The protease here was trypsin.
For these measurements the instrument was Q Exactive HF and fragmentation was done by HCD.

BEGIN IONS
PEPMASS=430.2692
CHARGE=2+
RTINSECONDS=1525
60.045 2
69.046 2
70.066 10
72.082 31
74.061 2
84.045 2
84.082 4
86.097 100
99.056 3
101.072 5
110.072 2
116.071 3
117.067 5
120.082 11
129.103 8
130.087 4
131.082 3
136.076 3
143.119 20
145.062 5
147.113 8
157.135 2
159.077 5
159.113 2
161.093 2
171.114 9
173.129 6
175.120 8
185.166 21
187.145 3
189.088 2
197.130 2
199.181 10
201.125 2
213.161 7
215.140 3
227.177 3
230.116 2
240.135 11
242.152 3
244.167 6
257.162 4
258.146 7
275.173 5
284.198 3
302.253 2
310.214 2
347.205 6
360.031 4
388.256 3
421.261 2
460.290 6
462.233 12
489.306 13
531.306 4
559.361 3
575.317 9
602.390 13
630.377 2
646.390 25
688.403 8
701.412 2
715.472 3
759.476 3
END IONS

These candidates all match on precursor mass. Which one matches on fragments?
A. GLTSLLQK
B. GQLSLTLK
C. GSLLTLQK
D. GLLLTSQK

Candidate C.

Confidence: confident, 99%
Peak labels:
60.045 → Imm-S
74.061 → Imm-T
84.045 → Imm-Q-NH3
84.082 → Imm-K-NH3
86.097 → Imm-L/I
101.072 → Imm-Q
117.067 → a2
129.103 → y1-H2O
130.087 → y1-NH3
145.062 → b2
147.113 → y1
240.135 → b3-H2O
257.162 → y2-H2O
258.146 → b3
275.173 → y2
388.256 → y3
421.261 → prec-H2O 2+
489.306 → y4
602.390 → y5
715.472 → y6